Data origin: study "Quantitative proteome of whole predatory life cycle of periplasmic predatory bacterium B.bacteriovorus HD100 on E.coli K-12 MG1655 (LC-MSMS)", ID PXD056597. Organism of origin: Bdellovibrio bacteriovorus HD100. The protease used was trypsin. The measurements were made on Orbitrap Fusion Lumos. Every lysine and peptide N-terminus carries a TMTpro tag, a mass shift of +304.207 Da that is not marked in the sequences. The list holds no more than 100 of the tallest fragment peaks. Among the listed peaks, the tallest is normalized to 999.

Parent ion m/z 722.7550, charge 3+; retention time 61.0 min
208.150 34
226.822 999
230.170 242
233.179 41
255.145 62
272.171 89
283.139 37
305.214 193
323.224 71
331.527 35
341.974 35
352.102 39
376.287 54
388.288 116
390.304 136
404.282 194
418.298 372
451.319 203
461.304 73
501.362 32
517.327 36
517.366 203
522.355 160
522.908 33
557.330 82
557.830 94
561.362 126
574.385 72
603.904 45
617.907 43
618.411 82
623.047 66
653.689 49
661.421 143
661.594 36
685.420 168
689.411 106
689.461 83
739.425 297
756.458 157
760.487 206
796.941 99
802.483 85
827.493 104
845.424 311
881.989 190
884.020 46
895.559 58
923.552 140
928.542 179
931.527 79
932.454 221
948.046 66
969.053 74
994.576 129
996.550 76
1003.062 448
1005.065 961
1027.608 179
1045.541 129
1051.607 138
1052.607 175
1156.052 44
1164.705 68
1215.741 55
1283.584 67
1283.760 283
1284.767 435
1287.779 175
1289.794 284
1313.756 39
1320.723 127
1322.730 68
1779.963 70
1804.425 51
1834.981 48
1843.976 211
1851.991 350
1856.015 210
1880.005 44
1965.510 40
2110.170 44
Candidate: VGIDKLSPGQYQPR
Conf.: 0.99
Modifications: only the fixed ones | Calculated monoisotopic mass: 2165.2454 Da | Share of listed intensity explained: 22% | Bond coverage: 10 of 13 | From protein: Chromosome partitioning protein (parB, Q6MGM0) | Position in protein: 77-90 | Measured neutral mass: 2165.243 Da | Order not fixed by the main ion series: P8-Q10, P13-R14
Fragment assignments: 272.17 y2; 845.42 y7; 932.45 y8; 1045.54 y9; 739.43 y10++; 796.94 y11++; 881.99 y13++; 404.28 b1; 461.30 b2; 574.39 b3; 689.41 b4; 561.36 b5++; 617.91 b6++; 661.42 b7++; 802.48 b10++; 884.02 b11++; 948.05 b12++; 255.15 y2-NH3; 376.29 a1; 283.14 PGQ internal; 305.21 cleaved tag
Another precursor seems to contribute: IVTAAYAK (2+), giving 451.32 y1; 517.37 b2; 522.36 y2; 618.41 b3; 685.42 y3; 756.46 y4; 760.49 b5; 827.49 y5; 923.55 b6; 928.54 y6; 1027.61 y7